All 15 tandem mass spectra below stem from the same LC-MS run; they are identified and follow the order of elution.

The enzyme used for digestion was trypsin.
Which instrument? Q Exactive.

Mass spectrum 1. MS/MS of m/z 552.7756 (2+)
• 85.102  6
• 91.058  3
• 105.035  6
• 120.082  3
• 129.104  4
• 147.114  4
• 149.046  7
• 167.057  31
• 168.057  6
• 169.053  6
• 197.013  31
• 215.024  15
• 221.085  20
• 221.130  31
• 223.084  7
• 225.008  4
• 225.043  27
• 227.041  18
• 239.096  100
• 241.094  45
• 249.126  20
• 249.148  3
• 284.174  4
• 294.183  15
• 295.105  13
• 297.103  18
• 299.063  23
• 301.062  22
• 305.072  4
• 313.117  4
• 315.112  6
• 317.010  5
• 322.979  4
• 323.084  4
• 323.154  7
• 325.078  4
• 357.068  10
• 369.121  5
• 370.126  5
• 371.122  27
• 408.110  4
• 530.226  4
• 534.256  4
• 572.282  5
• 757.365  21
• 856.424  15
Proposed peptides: {"TFVGQSGSGHK": "firm, 99%"}
Assigned peaks: 120.082 Imm-F, 129.104 y1-H2O, 147.114 y1, 221.130 a2, 249.126 b2, 284.174 y2, 572.282 y6, 757.365 y8, 856.424 y9

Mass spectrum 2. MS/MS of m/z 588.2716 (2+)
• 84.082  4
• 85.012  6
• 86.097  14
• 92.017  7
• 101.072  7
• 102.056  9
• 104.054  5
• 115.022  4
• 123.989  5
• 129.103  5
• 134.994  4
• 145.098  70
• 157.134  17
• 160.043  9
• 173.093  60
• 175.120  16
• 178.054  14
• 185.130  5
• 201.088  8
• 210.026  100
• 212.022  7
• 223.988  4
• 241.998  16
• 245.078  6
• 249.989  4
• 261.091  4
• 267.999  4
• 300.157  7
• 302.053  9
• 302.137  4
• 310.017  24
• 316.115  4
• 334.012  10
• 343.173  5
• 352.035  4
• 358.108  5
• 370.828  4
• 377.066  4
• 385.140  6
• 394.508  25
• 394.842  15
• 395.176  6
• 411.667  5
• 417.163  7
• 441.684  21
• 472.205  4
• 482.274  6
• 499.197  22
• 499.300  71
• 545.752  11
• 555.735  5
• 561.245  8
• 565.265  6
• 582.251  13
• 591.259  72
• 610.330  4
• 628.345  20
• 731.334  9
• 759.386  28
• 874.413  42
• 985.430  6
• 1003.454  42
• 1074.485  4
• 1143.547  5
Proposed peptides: {"TAEDMEPNLR": "firm, 99%"}
Assigned peaks: 86.097 Imm-L/I, 102.056 Imm-E, 104.054 Imm-M, 145.098 a2, 173.093 b2, 175.120 y1, 201.088 int AE, 245.078 int ED, 261.091 int ME, 302.137 b3, 316.115 int AED, 417.163 b4, 482.274 y4-NH3, 499.300 y4, 610.330 y5-H2O, 628.345 y5, 759.386 y6, 874.413 y7, 1003.454 y8, 1074.485 y9

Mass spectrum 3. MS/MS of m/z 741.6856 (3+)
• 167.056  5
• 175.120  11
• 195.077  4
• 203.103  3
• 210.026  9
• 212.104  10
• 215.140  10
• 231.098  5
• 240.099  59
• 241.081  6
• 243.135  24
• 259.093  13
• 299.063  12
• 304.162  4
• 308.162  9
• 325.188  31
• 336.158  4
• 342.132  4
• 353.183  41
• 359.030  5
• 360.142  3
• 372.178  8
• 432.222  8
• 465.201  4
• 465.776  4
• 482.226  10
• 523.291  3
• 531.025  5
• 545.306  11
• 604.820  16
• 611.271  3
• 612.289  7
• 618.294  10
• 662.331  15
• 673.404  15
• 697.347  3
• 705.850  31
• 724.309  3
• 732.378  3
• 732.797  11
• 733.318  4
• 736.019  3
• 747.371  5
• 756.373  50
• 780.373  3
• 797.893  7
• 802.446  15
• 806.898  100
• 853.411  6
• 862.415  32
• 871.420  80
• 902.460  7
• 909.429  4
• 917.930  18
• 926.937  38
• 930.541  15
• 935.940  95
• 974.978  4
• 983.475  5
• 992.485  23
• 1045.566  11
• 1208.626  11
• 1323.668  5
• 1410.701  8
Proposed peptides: {"[Gln->pyro-Glu]-QQIEETTSDYDKEKLQER": "firm, 99%"}
Assigned peaks: 175.120 y1, 203.103 int TT, 212.104 a2, 215.140 int IE-CO, 231.098 int ET, 240.099 b2, 241.081 int EE-H2O, 243.135 int IE, 259.093 int EE, 304.162 y2, 325.188 a3, 336.158 b3-NH3, 342.132 int EET-H2O, 353.183 b3, 360.142 int EET, 372.178 int IEE, 432.222 y3, 465.201 b4-NH3, 465.776 y7(2+), 482.226 b4, 523.291 y8(2+), 545.306 y4, 604.820 y9(2+), 611.271 b5, 662.331 y10(2+), 673.404 y5, 705.850 y11(2+), 736.019 prec-NH3(3+), 747.371 y12-H2O(2+), 756.373 y12(2+), 797.893 y13-H2O(2+), 802.446 y6, 806.898 y13(2+), 862.415 y14-H2O(2+), 871.420 y14(2+), 926.937 y15-H2O(2+), 930.541 y7, 935.940 y15(2+), 983.475 y16-H2O(2+), 992.485 y16(2+), 1045.566 y8, 1208.626 y9, 1323.668 y10, 1410.701 y11

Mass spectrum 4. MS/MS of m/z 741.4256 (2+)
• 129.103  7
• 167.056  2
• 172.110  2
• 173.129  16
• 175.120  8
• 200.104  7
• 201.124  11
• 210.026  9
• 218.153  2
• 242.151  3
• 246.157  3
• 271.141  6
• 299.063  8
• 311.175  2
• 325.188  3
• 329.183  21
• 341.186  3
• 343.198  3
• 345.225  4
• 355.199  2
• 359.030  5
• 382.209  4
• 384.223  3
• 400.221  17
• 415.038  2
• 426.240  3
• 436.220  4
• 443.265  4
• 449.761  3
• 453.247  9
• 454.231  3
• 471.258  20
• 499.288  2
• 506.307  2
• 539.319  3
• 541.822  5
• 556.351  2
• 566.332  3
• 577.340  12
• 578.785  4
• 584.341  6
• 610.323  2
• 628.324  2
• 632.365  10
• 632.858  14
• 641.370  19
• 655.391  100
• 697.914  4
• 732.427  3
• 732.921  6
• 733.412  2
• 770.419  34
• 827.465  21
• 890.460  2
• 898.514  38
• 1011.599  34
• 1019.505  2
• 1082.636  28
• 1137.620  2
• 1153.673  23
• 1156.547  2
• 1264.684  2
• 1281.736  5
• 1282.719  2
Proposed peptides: {"SLQAALKDPNVVAR": "firm, 99%"}
Assigned peaks: 172.110 int QA-CO, 173.129 a2, 175.120 y1, 200.104 int QA, 201.124 b2, 242.151 int LQ, 246.157 y2, 271.141 int QAA, 311.175 b3-H2O, 329.183 b3, 341.186 int KDP, 345.225 y3, 382.209 b4-H2O, 384.223 int LQAA, 400.221 b4, 443.265 a5, 449.761 y8(2+), 453.247 b5-H2O, 454.231 b5-NH3, 471.258 b5, 506.307 y9(2+), 541.822 y10(2+), 556.351 a6, 566.332 b6-H2O, 577.340 y11(2+), 584.341 b6, 632.365 y12-H2O(2+), 632.858 y12-NH3(2+), 641.370 y12(2+), 655.391 y6, 697.914 y13(2+), 732.427 prec-H2O(2+), 732.921 prec-NH3(2+), 770.419 y7, 827.465 b8, 898.514 y8, 1011.599 y9, 1082.636 y10, 1137.620 b11, 1153.673 y11, 1281.736 y12

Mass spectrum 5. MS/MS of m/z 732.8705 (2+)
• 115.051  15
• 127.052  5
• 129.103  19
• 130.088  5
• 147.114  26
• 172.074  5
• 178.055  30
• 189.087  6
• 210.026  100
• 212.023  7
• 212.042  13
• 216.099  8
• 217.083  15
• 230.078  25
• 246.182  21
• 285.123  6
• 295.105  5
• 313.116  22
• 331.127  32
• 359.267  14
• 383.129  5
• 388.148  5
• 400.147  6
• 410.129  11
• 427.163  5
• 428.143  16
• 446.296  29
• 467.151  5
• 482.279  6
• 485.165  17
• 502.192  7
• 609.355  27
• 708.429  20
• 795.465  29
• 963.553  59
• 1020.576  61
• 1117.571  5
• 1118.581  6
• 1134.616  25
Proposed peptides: {"GGDTNGPASVYSIVK": "firm, 99%"}
Assigned peaks: 115.051 b2, 129.103 y1-H2O, 130.088 y1-NH3, 147.114 y1, 172.074 int NG, 189.087 int DT-CO, 216.099 int TN, 217.083 int DT, 230.078 b3, 246.182 y2, 313.116 b4-H2O, 331.127 b4, 359.267 y3, 388.148 int GDTN, 427.163 b5-H2O, 428.143 b5-NH3, 446.296 y4, 482.279 y9(2+), 485.165 b6-NH3, 502.192 b6, 609.355 y5, 708.429 y6, 795.465 y7, 963.553 y9, 1020.576 y10, 1134.616 y11

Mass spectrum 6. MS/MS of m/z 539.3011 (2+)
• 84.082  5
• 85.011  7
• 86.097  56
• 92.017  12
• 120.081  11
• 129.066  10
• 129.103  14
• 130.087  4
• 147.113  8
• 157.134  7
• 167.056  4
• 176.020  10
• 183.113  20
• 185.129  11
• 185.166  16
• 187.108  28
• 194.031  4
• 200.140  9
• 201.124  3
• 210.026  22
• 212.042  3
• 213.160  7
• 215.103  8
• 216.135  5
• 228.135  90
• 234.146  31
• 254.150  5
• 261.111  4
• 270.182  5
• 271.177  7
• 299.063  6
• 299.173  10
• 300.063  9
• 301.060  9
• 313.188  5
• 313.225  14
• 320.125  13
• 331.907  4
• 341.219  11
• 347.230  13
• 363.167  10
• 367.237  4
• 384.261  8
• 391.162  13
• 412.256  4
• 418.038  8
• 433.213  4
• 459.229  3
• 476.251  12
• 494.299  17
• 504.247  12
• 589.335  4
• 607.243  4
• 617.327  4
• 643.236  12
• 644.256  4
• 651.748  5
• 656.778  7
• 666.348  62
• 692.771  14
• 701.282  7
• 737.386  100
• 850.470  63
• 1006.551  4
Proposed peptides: {"AGVLAGDFISK": "firm, 99%"}
Assigned peaks: 84.082 Imm-K-NH3, 86.097 Imm-L/I, 120.081 Imm-F, 129.066 b2, 129.103 y1-H2O, 130.087 y1-NH3, 147.113 y1, 157.134 int LA-CO, 183.113 int IS-H2O, 185.129 int LA, 185.166 int VL-CO, 200.140 a3, 201.124 int IS, 213.160 int VL, 216.135 y2-H2O, 228.135 b3, 234.146 y2, 270.182 int GVL, 313.225 a4, 320.125 int GDF, 341.219 b4, 347.230 y3, 384.261 a5, 391.162 int AGDF, 412.256 b5, 433.213 int GDFI, 494.299 y4, 666.348 y6, 737.386 y7, 850.470 y8, 1006.551 y10

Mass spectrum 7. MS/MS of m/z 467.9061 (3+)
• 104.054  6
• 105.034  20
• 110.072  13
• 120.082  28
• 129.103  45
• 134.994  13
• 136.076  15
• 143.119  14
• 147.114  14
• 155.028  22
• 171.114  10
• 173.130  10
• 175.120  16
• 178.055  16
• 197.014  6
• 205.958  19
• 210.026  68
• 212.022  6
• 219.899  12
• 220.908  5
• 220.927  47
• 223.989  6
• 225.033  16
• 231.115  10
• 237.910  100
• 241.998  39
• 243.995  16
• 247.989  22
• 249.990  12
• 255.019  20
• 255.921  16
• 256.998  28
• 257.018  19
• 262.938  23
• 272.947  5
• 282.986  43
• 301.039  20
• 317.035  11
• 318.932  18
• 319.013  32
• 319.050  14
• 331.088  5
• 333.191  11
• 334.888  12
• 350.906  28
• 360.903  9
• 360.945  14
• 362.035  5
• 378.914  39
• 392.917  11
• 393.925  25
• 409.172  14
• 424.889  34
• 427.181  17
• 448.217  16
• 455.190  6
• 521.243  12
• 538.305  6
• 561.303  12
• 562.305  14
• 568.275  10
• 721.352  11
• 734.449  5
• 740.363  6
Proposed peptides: {"TTHDLISLDGAMK": "good, 90%"}
Assigned peaks: 104.054 Imm-M, 110.072 Imm-H, 129.103 y1-H2O, 147.114 y1, 455.190 b4, 521.243 y5, 568.275 b5, 721.352 y7

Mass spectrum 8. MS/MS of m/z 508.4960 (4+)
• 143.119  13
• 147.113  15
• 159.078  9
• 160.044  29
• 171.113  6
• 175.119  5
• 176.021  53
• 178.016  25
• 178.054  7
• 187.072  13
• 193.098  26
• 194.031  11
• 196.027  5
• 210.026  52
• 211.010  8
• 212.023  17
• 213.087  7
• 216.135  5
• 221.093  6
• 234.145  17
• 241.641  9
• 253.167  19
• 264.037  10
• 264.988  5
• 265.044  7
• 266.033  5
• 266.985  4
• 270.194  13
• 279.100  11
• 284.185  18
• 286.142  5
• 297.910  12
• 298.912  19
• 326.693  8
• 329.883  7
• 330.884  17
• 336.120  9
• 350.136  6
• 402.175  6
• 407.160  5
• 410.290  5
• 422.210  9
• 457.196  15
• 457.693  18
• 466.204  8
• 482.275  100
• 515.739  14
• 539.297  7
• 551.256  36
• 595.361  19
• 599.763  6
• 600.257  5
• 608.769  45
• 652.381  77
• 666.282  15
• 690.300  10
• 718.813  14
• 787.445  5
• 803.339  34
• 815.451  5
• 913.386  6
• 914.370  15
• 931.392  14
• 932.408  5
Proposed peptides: {"IRPDIGYDAVQHDEGMSK": "firm, 99%"}
Assigned peaks: 143.119 int IG-CO, 147.113 y1, 159.078 int DA-CO, 171.113 int IG, 175.119 b3-H2O(2+), 187.072 int DA, 193.098 int GY-CO, 213.087 int PD, 216.135 y2-H2O, 221.093 int GY, 234.145 y2, 241.641 b4(2+), 253.167 b2-NH3, 270.194 b2, 279.100 int YD, 286.142 int DIG, 326.693 b6(2+), 336.120 int GYD, 350.136 int YDA, 402.175 y7(2+), 407.160 int GYDA, 422.210 y4, 457.196 y8-H2O(2+), 457.693 y8-NH3(2+), 466.204 y8(2+), 482.275 b4, 515.739 y9(2+), 551.256 y5, 595.361 b5, 599.763 y11-H2O(2+), 600.257 y11-NH3(2+), 608.769 y11(2+), 652.381 b6, 666.282 y6, 690.300 y12(2+), 718.813 y13(2+), 787.445 a7, 803.339 y7, 815.451 b7, 913.386 y8-H2O, 914.370 y8-NH3, 931.392 y8

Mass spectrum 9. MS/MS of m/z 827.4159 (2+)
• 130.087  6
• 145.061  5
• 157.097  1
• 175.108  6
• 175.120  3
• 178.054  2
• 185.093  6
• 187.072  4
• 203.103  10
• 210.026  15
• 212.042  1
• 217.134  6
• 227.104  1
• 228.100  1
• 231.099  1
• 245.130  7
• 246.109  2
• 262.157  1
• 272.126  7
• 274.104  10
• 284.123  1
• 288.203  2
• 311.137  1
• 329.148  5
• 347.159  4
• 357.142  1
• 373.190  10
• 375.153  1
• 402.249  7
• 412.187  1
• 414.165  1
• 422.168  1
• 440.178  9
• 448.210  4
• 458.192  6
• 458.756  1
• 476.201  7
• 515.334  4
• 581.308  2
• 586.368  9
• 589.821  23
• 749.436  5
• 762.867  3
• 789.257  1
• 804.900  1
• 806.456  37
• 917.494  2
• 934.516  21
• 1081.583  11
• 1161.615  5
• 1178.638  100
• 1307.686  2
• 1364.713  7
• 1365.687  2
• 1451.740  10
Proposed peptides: {"TTSGEPFQGYALNLR": "firm, 99%"}
Assigned peaks: 145.061 int SG, 175.108 a2, 175.120 y1, 185.093 b2-H2O, 187.072 int GE, 203.103 b2, 217.134 int PF-CO, 227.104 int EP, 228.100 int TSG-H2O, 245.130 int PF, 246.109 int TSG, 272.126 b3-H2O, 274.104 int SGE, 284.123 int GEP, 288.203 y2, 329.148 b4-H2O, 347.159 b4, 373.190 int PFQ, 375.153 int TSGE, 402.249 y3, 448.210 a5, 458.192 b5-H2O, 476.201 b5, 515.334 y4, 581.308 y10-NH3(2+), 586.368 y5, 589.821 y10(2+), 749.436 y6, 806.456 y7, 917.494 y8-NH3, 934.516 y8, 1081.583 y9, 1161.615 y10-NH3, 1178.638 y10, 1307.686 y11, 1364.713 y12, 1451.740 y13

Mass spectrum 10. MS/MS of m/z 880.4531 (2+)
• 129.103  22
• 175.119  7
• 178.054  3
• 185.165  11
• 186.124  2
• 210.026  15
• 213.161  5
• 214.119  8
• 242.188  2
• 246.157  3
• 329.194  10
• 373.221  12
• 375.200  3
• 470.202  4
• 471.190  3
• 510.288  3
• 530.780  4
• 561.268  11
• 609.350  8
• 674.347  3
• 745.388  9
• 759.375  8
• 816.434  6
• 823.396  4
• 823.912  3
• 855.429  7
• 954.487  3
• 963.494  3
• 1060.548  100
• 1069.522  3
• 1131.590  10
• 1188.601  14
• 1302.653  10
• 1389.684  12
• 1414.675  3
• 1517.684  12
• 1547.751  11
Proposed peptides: {"VIGTSNGAPFAAIADEAR": "firm, 99%"}
Assigned peaks: 175.119 y1, 185.165 a2, 213.161 b2, 242.188 a3, 246.157 y2, 375.200 y3, 530.780 y10(2+), 561.268 y5, 674.347 y6, 745.388 y7, 816.434 y8, 963.494 y9, 1060.548 y10, 1131.590 y11, 1188.601 y12, 1302.653 y13, 1389.684 y14, 1547.751 y16

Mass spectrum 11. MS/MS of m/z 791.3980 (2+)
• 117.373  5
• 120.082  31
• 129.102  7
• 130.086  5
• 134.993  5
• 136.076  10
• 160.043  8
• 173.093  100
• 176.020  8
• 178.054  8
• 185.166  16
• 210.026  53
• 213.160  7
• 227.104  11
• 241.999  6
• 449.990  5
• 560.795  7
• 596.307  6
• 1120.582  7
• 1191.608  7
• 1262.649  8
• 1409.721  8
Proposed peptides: {"IVGFKPEAYDAAFPG": "good, 90%"}
Assigned peaks: 120.082 Imm-F, 136.076 Imm-Y, 173.093 y2, 185.166 a2, 213.160 b2, 227.104 int PE, 560.795 b10(2+), 596.307 b11(2+), 1120.582 b10, 1191.608 b11, 1262.649 b12, 1409.721 b13

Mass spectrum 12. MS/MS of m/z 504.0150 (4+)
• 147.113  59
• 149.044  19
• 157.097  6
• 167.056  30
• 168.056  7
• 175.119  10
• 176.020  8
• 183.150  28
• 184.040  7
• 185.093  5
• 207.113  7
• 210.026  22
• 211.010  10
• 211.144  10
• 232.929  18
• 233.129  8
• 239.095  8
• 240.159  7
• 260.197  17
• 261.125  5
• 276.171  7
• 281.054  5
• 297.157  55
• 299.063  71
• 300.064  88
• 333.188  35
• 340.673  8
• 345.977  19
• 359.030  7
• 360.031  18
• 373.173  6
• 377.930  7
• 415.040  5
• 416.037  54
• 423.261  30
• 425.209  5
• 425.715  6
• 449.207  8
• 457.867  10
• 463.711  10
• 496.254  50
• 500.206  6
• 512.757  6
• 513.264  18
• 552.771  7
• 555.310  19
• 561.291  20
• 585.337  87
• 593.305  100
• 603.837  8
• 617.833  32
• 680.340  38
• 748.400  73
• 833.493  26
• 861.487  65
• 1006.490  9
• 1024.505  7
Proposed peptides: {"KFYDLNKDPIVSPYTGR": "firm, 99%"}
Assigned peaks: 175.119 y1, 276.171 b2, 297.157 y5(2+), 333.188 y3, 340.673 y6(2+), 449.207 int SPYT, 496.254 y4, 512.757 b8(2+), 552.771 b9-NH3(2+), 561.291 b9(2+), 593.305 y5, 617.833 b10(2+), 680.340 y6, 1006.490 b8-H2O, 1024.505 b8

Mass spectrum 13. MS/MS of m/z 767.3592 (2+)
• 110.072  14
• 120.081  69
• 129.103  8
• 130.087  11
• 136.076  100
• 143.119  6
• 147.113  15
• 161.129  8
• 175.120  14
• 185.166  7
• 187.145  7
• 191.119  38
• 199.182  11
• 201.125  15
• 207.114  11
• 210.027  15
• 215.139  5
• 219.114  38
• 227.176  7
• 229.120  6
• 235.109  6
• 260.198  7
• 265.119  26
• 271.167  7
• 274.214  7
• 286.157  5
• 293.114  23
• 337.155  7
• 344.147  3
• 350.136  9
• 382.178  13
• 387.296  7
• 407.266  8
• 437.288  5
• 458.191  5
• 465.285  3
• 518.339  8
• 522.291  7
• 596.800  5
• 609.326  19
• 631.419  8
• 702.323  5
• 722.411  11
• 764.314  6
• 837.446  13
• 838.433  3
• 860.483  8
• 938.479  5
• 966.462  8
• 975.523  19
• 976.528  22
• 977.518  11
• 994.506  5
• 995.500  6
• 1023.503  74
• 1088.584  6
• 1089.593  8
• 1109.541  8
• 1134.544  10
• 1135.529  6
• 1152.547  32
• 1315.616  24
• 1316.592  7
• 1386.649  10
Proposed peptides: {"FAYEGEDISDFIK": "firm, 99%"}
Assigned peaks: 120.081 Imm-F, 129.103 y1-H2O, 130.087 y1-NH3, 136.076 Imm-Y, 147.113 y1, 191.119 a2, 201.125 int IS, 207.114 int AY-CO, 219.114 b2, 229.120 int DI, 235.109 int AY, 260.198 y2, 265.119 int YE-CO, 293.114 int YE, 350.136 int YEG, 382.178 b3, 407.266 y3, 522.291 y4, 609.326 y5, 722.411 y6, 837.446 y7, 1023.503 y9, 1134.544 y10-H2O, 1135.529 y10-NH3, 1152.547 y10, 1315.616 y11, 1386.649 y12

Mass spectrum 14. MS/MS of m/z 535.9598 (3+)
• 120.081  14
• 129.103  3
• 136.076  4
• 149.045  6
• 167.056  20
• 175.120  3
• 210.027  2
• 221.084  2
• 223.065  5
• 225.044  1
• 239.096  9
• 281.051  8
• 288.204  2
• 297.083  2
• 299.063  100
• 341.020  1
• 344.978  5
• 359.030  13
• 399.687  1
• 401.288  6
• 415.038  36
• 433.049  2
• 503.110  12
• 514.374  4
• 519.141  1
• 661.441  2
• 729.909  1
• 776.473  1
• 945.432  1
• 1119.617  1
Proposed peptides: {"FPNKDLDDFIILR": "good, 90%"}
Assigned peaks: 120.081 Imm-F, 175.120 y1, 288.204 y2, 401.288 y3, 514.374 y4, 661.441 y5, 729.909 y12(2+), 776.473 y6, 945.432 b8, 1119.617 y9

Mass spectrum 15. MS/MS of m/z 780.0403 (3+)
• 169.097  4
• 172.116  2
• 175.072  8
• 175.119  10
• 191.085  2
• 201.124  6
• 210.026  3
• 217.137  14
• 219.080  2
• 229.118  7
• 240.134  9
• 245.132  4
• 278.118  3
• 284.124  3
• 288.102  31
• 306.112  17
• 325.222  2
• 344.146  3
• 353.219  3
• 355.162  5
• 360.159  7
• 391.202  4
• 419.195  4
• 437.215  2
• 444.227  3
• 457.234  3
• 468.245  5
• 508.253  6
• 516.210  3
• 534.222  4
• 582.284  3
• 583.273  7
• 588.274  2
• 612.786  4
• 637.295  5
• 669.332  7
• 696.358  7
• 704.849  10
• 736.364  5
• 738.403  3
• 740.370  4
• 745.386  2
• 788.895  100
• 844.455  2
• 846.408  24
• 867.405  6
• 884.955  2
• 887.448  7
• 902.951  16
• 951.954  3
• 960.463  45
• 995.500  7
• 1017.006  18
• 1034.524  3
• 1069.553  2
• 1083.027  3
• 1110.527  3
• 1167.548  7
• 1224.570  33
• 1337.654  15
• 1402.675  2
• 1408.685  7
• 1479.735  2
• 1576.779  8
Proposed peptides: {"SSMIDLDPAALGGDKMVEAFDR": "firm, 99%"}
Assigned peaks: 169.097 int PA, 175.072 b2, 175.119 y1, 191.085 int SM-CO, 201.124 int ID-CO, 217.137 int MI-CO, 219.080 int SM, 229.118 int ID, 240.134 int PAA, 245.132 int MI, 278.118 a3, 284.124 int DPA, 288.102 b3-H2O, 306.112 b3, 344.146 int DLD, 353.219 int PAAL, 355.162 int DPAA, 360.159 int MID, 391.202 a4, 419.195 b4, 437.215 y3, 457.234 int IDLD, 508.253 y4, 516.210 b5-H2O, 534.222 b5, 612.786 y11(2+), 637.295 y5, 669.332 y12(2+), 704.849 y13(2+), 736.364 y6, 740.370 y14(2+), 788.895 y15(2+), 846.408 y16(2+), 867.405 y7, 902.951 y17(2+), 951.954 y18-NH3(2+), 960.463 y18(2+), 995.500 y8, 1017.006 y19(2+), 1110.527 y9, 1167.548 y10, 1224.570 y11, 1337.654 y12, 1408.685 y13, 1479.735 y14, 1576.779 y15